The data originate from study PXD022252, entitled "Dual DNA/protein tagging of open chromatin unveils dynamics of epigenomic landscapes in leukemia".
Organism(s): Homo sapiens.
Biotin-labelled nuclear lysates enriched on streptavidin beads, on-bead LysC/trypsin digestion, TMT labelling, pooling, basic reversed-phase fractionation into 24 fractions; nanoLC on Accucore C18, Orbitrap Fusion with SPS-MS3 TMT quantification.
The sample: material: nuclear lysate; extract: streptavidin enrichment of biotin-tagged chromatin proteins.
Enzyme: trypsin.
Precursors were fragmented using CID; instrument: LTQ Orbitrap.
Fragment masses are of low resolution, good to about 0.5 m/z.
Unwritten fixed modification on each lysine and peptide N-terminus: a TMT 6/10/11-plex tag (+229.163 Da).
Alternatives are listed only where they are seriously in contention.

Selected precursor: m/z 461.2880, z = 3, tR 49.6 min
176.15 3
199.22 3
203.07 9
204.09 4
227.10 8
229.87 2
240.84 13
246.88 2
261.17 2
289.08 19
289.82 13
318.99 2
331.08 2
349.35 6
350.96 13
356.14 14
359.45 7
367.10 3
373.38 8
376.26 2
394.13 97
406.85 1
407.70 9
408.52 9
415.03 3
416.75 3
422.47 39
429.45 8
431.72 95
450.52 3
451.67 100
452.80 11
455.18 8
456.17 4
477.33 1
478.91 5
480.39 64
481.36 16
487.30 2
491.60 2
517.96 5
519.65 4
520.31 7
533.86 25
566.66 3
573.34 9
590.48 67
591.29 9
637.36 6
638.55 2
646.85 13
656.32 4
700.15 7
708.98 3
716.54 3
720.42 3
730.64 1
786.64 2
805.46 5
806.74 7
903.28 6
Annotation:
- y(2), 203.07
- y(4)++, 227.10
- b(2)++, 240.84
- b(3)++, 289.08
- b(1), 367.10
- b(5)++, 373.38
- b(9)+++, 394.13
- b(6)++, 408.52
- b(10)+++, 431.72
- y(9)++, 451.67
- precursor-H2O+++, 455.18
- b(2), 480.39
- b(2) iso1, 481.36
- b(8)++, 533.86
- b(9)++, 590.48
- y(6), 637.36
- y(6) iso1, 638.55
- b(10)++, 646.85
- b(4)-H2O, 656.32
- y(8), 805.46
Top hit: HLPPAALHLIA - 99%
Modified residues: only the fixed ones; Formula: C63[13C]4H109N16[15N]O14; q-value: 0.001; Residues whose order the peaks leave open: P4-A5